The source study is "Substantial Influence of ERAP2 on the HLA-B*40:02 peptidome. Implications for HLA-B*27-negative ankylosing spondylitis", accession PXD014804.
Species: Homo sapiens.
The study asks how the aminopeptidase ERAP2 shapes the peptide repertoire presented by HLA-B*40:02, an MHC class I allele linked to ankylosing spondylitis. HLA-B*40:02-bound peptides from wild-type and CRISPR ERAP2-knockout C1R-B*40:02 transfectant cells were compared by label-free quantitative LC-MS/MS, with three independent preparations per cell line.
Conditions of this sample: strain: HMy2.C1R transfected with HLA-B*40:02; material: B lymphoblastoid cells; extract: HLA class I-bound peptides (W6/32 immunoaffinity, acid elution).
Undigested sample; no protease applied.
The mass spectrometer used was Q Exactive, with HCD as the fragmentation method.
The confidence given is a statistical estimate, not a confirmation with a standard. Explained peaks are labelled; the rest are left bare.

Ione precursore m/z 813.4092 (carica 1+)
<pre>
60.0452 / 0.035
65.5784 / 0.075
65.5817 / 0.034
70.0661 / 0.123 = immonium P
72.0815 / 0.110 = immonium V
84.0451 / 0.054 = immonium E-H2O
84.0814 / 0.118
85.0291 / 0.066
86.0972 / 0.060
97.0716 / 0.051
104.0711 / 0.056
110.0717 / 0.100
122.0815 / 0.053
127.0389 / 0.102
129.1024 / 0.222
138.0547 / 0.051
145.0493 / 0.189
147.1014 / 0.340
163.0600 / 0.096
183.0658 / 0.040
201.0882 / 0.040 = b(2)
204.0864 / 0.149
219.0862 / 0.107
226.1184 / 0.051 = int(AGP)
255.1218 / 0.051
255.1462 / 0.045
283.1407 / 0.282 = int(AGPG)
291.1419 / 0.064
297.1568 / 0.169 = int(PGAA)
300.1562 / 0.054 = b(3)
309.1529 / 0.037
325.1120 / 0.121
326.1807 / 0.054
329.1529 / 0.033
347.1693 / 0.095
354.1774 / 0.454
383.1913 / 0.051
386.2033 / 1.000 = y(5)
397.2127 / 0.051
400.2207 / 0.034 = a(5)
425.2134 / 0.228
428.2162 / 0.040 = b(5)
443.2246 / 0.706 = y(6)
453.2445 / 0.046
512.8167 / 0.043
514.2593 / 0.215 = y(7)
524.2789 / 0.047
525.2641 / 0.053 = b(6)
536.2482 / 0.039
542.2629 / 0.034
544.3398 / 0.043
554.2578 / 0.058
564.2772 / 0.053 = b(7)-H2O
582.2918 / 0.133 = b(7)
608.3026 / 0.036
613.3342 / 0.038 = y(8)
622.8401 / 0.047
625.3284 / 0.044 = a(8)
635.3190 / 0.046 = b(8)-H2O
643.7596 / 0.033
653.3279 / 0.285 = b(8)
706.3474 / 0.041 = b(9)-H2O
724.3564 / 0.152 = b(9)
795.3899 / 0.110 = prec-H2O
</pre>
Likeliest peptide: AEVAGPGAAA
How sure: almost certain, 99%
Also possible: none found
Modifications: none; Mass error: -1.1 ppm; Bonds covered: 8 of 9; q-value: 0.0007; Organism: Homo sapiens; Precursor neutral mass: 812.402 Da; Residues the ladder does not order: A1-E2